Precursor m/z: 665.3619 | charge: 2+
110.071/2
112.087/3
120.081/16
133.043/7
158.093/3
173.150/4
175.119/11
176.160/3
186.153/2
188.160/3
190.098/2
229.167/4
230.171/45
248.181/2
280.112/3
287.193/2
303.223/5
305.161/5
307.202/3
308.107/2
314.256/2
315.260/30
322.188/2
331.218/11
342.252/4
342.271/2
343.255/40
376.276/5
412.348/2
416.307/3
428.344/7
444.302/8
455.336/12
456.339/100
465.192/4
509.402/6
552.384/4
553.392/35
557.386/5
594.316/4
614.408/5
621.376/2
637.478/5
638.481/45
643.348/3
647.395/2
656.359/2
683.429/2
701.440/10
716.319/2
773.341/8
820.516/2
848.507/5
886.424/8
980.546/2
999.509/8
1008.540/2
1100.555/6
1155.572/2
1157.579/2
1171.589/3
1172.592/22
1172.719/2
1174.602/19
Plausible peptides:
  [TMT6plex]-TLLGSFC[Carbamidomethyl]FR (99%)
PTMs: a TMT 6/10/11-plex tag on the N-terminus and carbamidomethylation on C7
Molecular formula: C58[13C]4H97N14[15N]O15S
Calculated monoisotopic mass: 1328.7114 Da
Error: -1.6 ppm
Cleavages seen: 8 of 8
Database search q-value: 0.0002
From protein: ATPase (Synpcc7942_0941, Q31PP8)
Protein positions: 425-433
Order taken from the database: none
Ions assigned:
110.071/2 "?"
112.087/3 "immonium R-NH3"
120.081/16 "immonium F"
133.043/7 "immonium C(cam)"
158.093/3 "y1-NH3"
173.150/4 "?"
175.119/11 "y1"
176.160/3 "?"
186.153/2 "?"
188.160/3 "?"
190.098/2 "?"
229.167/4 "?"
230.171/45 "cleaved tag"
248.181/2 "?"
280.112/3 "?"
287.193/2 "?"
303.223/5 "a1"
305.161/5 "y2-NH3"
307.202/3 "?"
308.107/2 "?"
314.256/2 "?"
315.260/30 "?"
322.188/2 "y2"
331.218/11 "b1"
342.252/4 "?"
342.271/2 "?"
343.255/40 "?"
376.276/5 "?"
412.348/2 "?"
416.307/3 "a2"
428.344/7 "?"
444.302/8 "b2"
455.336/12 "?"
456.339/100 "?"
465.192/4 "y3-NH3"
509.402/6 "?"
552.384/4 "?"
553.392/35 "?"
557.386/5 "b3"
594.316/4 "?"
614.408/5 "b4"
621.376/2 "?"
637.478/5 "?"
638.481/45 "?"
643.348/3 "?"
647.395/2 "?"
656.359/2 "prec-H2O^2+"
683.429/2 "b5-H2O"
701.440/10 "b5"
716.319/2 "y5"
773.341/8 "y6"
820.516/2 "a6"
848.507/5 "b6"
886.424/8 "y7"
980.546/2 "a7"
999.509/8 "y8"
1008.540/2 "b7"
1100.555/6 "?"
1155.572/2 "?"
1157.579/2 "?"
1171.589/3 "?"
1172.592/22 "?"
1172.719/2 "?"
1174.602/19 "?"

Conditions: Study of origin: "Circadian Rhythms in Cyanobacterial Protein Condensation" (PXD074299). Organism: Synechococcus elongatus PCC 7942 = FACHB-805. The study asks how the circadian clock controls glycogen metabolism in the cyanobacterium Synechococcus elongatus PCC 7942, focusing on rhythmic condensation of glycogen synthase GlgA. Cells collected at dawn and dusk were separated into insoluble pellet and soluble supernatant fractions, and their proteomes were compared by TMT-labelled quantitative proteomics. Experimental condition: strain: PCC 7942; time: dusk; extract: insoluble pellet fraction. The proteins underwent trypsin digestion. Acquired on Orbitrap Fusion Lumos with HCD.